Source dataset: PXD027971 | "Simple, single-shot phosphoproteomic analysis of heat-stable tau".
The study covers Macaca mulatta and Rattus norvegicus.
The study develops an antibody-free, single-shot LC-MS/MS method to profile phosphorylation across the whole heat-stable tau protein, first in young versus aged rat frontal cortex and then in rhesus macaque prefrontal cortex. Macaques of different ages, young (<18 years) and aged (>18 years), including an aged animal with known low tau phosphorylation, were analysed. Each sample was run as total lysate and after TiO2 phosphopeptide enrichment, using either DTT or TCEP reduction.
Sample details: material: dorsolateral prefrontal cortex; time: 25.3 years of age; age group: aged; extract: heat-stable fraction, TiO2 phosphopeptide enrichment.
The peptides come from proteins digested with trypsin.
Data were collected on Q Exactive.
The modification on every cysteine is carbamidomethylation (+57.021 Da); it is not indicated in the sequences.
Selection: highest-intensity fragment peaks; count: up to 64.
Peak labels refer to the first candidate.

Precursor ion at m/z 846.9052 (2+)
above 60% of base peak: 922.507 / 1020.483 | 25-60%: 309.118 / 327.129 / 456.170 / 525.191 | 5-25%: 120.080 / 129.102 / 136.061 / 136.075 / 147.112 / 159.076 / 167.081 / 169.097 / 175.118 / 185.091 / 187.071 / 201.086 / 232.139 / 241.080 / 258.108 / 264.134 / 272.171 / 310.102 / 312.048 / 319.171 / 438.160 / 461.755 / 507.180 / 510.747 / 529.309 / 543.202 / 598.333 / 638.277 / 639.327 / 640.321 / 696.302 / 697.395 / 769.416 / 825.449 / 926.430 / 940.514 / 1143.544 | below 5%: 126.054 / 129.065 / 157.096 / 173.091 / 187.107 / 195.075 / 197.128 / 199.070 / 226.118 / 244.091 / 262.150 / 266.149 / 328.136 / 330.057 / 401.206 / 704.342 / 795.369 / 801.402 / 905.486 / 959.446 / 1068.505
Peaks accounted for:
| m/z | ion |
|---|---|
| 175.12 | y1 |
| 232.14 | y2 |
| 319.17 | y3 |
| 529.31 | y5 |
| 696.30 | y6 |
| 795.37 | y7 |
| 1020.48 | y10 |
| 510.75 | y10²⁺ |
| 598.33 | y6-H3PO4 |
| 697.40 | y7-H3PO4 |
| 825.45 | y9-H3PO4 |
| 922.51 | y10-H3PO4 |
| 461.76 | y10-H3PO4²⁺ |
| 199.07 | b2-NH3 |
| 327.13 | b3-NH3 |
| 456.17 | b4-NH3 |
| 543.20 | b5-NH3 |
| 129.07 | internal GA |
| 226.12 | internal PGA |
| 258.11 | internal QE |
What it could be:
#1 QSQESLPGAVS(ph)PLSGR (high)
PTMs: phosphorylation on S11
Elemental formula: C67H114N21O28P
Monoisotopic mass: 1691.7880 Da
Explained intensity: 53%
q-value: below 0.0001
Neutral mass: 1691.796 Da